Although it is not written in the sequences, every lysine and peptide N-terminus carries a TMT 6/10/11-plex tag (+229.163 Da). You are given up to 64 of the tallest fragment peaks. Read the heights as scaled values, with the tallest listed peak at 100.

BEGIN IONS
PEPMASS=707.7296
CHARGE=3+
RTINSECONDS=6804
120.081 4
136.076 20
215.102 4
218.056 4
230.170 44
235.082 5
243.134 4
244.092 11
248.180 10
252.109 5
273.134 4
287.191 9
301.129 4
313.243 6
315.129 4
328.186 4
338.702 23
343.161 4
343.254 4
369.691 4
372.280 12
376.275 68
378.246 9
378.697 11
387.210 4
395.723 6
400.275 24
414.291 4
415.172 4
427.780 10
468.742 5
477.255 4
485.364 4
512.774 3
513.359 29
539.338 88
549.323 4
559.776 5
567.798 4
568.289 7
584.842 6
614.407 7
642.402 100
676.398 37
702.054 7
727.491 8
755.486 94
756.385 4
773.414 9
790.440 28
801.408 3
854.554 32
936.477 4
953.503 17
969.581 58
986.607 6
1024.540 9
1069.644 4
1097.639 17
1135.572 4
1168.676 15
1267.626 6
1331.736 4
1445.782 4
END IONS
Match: GIIELVDQAYNHYK - firm
Mods: only the fixed ones; Monoisotopic mass: 2120.1672 Da; Error: -0.1 ppm; Explained intensity: 89%; Bonds covered: 13 of 13; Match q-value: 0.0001; Measured neutral mass: 2120.167 Da
Explained peaks:
136.076: imm(Y)
215.102: int VD
230.170: intact tag
243.134: int IE
244.092: int DQ
252.109: int NH
273.134: int HY-CO
287.191: b1
301.129: int HY
315.129: int DQA
328.186: int LVD
338.702: y3(2+)
343.161: int VDQ
372.280: a2
376.275: y1
387.210: y4-NH3(2+)
395.723: y4(2+)
400.275: b2
415.172: int YNH
468.742: y5-NH3(2+)
477.255: y5(2+)
485.364: a3
512.774: y6(2+)
513.359: b3
539.338: y2
568.289: y7-NH3(2+)
614.407: a4
642.402: b4
676.398: y3
702.054: parent-NH3(3+)
727.491: a5
755.486: b5
773.414: y4-NH3
790.440: y4
854.554: b6
936.477: y5-NH3
953.503: y5
969.581: b7
1024.540: y6
1069.644: a8
1097.639: b8
1135.572: y7-NH3
1168.676: b9
1267.626: y8
1331.736: b10
1445.782: b11

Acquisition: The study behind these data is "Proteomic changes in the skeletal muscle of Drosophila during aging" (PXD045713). Biological source: Drosophila melanogaster. The study asks how the skeletal muscle proteome of Drosophila changes with age, as part of work on the ubiquitin-conjugating enzyme UBE2D/eff in proteostasis. Thoraces from young (1-week) and old (8-week) male w1118 flies (5 biological replicates each) were TMT-labelled, pooled and fractionated, so every run holds all samples. Conditions of this sample: run type: fraction series; strain: w1118; material: thorax (skeletal muscle), male; mixed conditions: age 1 week and 8 weeks; fraction: 6. The digesting enzyme was trypsin. Fragment spectra were generated by HCD and measured on Orbitrap Fusion.